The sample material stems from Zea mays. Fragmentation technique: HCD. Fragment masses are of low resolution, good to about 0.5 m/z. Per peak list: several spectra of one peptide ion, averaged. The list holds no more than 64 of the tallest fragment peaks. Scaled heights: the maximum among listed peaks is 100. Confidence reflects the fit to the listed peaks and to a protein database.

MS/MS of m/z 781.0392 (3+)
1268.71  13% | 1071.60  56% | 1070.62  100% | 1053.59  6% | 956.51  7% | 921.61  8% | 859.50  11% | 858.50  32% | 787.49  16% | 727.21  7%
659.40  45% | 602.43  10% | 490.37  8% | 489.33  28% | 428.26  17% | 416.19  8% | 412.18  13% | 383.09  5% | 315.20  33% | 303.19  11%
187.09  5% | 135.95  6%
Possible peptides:
* SNILSTSSSNS(ph)LPDAQGLVSGAR (prob. 25%)
* SNILSTSSS(ph)NSLPDAQGLVSGAR (prob. 15%)
* SNILSTS(ph)SSNSLPDAQGLVSGAR (prob. 15%)
* SNILSTSS(ph)SNSLPDAQGLVSGAR (prob. 15%)
Fragment matches (top candidate):
1070.62	y11 or y21(2+)
659.40	y7
315.20	b3
858.50	y9
489.33	y5
428.26	b4
787.49	y8
859.50	y9 isotope
303.19	y3
602.43	y6
490.37	y5 isotope
727.21	y15-H3PO4(2+)
956.51	y10-NH3
1053.59	y11-NH3